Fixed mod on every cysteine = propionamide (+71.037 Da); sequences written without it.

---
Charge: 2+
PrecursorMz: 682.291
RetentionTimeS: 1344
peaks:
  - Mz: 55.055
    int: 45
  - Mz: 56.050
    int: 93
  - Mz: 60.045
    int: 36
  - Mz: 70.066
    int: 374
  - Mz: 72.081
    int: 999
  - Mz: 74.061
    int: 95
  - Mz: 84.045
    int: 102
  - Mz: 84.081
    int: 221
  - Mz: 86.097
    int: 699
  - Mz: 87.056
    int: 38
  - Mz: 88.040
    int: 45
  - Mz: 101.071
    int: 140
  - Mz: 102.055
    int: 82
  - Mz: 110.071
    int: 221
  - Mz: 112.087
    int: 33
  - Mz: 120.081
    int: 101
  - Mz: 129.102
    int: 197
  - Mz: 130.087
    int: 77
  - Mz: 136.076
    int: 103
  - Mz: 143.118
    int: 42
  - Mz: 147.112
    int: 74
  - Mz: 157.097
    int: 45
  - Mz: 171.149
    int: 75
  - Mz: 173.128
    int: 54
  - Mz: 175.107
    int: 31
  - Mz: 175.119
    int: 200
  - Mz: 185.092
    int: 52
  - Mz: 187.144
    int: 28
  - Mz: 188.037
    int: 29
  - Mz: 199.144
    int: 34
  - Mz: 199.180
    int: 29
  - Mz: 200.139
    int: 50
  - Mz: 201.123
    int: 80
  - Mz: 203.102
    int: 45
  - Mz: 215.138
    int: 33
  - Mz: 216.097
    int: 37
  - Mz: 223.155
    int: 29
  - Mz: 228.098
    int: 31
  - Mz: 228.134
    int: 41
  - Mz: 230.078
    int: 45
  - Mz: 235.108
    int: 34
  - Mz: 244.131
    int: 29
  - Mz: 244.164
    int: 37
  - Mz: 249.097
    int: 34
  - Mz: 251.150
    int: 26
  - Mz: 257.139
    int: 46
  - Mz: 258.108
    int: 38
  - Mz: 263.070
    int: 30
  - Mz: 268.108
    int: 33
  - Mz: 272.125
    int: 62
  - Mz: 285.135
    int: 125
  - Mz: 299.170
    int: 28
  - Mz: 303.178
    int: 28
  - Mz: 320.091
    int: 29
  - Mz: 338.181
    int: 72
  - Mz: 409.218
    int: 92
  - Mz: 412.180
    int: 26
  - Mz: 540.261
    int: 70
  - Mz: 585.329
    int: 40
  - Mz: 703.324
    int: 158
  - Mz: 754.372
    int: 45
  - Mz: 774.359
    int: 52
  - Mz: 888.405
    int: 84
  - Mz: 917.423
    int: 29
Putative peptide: VGDGM[+15.9949]NAYMAYR, 99%
Molecular formula: C57H86N16O19S2
Bond coverage: 9 of 11
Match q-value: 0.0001
Protein's organism: Homo sapiens
Peaks accounted for:
- immonium V, 72.081
- immonium N, 87.056
- immonium D, 88.040
- immonium R-NH3, 112.087
- a2, 129.102
- immonium Y, 136.076
- b2, 157.097
- y1, 175.119
- int GDG, 230.078
- a3, 244.131
- b3, 272.125
- int DGM[+15.9949], 320.091
- y2, 338.181
- y3, 409.218
- b5-CH4SO, 412.180
- y4, 540.261
- y5, 703.324
- y6, 774.359
- y7, 888.405

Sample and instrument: Taxon: Homo sapiens. Proteins were separated by SDS-PAGE, and the band at the HDSP molecular weight or the anti-Flag immunoprecipitates were digested in-gel with trypsin. Analysis was nano-LC-MS/MS on a Q Exactive with a Mascot search against UniProt human. Digestion of the proteins employed trypsin. Tandem mass spectra were obtained on Q Exactive HF by means of HCD fragmentation.